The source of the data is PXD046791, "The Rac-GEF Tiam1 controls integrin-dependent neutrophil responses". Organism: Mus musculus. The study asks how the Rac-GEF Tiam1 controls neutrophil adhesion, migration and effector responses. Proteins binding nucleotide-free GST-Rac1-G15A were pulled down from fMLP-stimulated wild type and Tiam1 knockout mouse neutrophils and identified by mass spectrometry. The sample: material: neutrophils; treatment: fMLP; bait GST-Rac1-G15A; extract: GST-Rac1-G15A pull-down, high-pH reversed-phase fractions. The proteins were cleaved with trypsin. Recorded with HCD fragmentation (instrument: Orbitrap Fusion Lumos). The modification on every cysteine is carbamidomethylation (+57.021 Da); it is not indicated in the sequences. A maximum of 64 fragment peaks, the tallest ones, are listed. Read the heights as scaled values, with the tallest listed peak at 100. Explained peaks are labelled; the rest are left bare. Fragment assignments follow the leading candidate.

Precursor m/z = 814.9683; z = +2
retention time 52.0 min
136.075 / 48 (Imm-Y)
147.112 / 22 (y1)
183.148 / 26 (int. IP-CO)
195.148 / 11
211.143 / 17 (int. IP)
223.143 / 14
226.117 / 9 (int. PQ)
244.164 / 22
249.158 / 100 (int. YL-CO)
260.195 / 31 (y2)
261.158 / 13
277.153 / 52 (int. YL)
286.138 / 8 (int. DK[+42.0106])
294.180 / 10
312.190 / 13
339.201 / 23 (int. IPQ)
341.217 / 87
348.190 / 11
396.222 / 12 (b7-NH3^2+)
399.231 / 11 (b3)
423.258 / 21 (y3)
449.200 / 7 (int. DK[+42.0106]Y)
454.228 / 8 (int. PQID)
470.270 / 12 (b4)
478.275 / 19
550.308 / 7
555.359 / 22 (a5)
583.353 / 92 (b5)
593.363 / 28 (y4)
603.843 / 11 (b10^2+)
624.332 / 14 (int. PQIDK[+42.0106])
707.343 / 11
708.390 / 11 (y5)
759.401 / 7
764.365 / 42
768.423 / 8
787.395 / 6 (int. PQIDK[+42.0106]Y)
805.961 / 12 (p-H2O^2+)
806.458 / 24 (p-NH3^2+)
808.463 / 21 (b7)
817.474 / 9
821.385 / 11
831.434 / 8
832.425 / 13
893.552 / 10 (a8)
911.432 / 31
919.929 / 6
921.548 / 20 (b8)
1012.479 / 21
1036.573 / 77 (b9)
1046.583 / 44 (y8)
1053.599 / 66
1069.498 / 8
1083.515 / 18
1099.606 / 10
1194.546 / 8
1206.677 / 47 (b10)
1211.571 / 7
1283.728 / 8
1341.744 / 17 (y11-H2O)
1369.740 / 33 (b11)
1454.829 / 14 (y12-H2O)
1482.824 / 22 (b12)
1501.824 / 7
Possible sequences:
* RIEAIPQIDK[+42.0106]YLK: 90%
Modifications: acetylation on K10 | Precursor mass error: -4.7 ppm | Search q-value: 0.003 | Species: Schistosoma japonicum | Precursor neutral mass: 1627.922 Da | Order not shown by the fragments: R1-E3, P6-Q7